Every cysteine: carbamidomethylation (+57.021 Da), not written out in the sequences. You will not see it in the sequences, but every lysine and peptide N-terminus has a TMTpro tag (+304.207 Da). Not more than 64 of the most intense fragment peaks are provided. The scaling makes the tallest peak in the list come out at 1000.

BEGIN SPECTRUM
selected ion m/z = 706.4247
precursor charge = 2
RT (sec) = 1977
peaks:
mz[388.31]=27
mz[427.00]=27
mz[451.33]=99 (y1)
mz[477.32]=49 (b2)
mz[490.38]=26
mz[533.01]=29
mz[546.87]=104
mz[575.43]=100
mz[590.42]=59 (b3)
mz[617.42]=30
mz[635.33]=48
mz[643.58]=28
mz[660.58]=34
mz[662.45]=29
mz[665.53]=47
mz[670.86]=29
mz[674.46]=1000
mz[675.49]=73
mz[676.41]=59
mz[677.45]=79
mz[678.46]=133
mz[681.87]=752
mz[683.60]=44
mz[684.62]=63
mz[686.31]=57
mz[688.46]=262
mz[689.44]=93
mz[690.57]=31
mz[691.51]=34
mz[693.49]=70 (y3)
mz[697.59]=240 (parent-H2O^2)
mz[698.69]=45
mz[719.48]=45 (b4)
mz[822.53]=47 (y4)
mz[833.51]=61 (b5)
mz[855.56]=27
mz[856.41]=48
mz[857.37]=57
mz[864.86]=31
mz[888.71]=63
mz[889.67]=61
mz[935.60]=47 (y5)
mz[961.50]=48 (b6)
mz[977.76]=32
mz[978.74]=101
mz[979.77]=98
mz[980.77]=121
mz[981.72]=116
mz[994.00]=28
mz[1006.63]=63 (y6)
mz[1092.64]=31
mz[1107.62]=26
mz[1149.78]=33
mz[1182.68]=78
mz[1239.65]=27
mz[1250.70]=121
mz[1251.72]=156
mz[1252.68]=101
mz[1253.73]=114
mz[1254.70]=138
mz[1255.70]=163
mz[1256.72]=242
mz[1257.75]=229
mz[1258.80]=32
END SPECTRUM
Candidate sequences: {"TALENQK": "fairly high"}
PTMs: only the fixed ones
Calculated monoisotopic mass: 1410.8328 Da
Cleavages seen: 6 of 6
From protein: Syntaxin-4 (STX4, Q12846)

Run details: The sample was prepared from Homo sapiens. Experimental condition: material: retina (macular punch inferior to fovea); mixed in multiplex: post-mortem interval 12 h and 18 h, 7 donors; fraction: high pH fraction 26% acetonitrile. The digest was prepared with trypsin. Instrument used: Orbitrap Eclipse. Fragmentation used: CID. Expect fragment mass errors of up to 0.5 m/z.